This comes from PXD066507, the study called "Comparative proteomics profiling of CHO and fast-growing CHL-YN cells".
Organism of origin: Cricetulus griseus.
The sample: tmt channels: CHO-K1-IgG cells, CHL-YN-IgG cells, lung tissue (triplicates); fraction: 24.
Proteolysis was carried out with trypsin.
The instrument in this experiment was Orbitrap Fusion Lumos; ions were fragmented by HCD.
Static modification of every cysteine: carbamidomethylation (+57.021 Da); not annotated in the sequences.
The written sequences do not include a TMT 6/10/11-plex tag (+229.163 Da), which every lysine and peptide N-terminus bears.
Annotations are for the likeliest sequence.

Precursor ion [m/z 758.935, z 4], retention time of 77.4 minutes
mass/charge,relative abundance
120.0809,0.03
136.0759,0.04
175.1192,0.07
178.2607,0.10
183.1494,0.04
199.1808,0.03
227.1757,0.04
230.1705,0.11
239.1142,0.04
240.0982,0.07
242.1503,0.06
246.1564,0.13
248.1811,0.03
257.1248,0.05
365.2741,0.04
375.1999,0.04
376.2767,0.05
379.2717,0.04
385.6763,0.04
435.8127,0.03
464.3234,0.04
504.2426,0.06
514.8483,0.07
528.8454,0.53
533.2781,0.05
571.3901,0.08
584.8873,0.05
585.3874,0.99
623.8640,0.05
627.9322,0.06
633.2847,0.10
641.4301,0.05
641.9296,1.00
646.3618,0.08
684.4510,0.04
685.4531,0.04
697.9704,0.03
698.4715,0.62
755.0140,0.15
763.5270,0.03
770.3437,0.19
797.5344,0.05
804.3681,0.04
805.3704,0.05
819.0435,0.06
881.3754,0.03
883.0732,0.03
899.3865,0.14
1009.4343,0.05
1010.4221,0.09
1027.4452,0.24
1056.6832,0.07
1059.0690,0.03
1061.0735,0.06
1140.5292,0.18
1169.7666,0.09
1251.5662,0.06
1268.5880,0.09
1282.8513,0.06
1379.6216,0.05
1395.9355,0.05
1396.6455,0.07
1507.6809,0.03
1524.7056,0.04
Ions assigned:
ion	m/z
y1	175.1192
y2	246.1564
y3	375.1999
y4	504.2426
y5	633.2847
y6	770.3437
y6++	385.6763
y7	899.3865
y8	1027.4452
y9	1140.5292
y10	1268.5880
y11	1396.6455
y12	1524.7056
b3++	379.2717
b4++	435.8127
b5++	464.3234
b6	1056.6832
b6++	528.8454
b7	1169.7666
b7++	585.3874
b8	1282.8513
b8++	641.9296
b9	1395.9355
b9++	698.4715
b10++	755.0140
b11++	819.0435
b12++	883.0732
y7-H2O	881.3754
y8-H2O	1009.4343
y8-NH3	1010.4221
y10-NH3	1251.5662
y11-NH3	1379.6216
y12-NH3	1507.6809
internal LL-CO	199.1808
internal LL	227.1757
internal LQ	242.1503
internal QQ	257.1248
intact tag	230.1705
Likeliest peptide: KGLLGELILLQQQIQEHEEEAR (prob. 0.99)
Calculated mass: 3031.7072 Da; Bonds covered: 19 of 21; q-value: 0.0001; From protein: Dynamin-like GTPase OPA1, mitochondrial (Opa1, A0A9J7FY79); Residues: 302-323; Precursor neutral mass: 3031.711 Da; Order taken from the database: K1-L3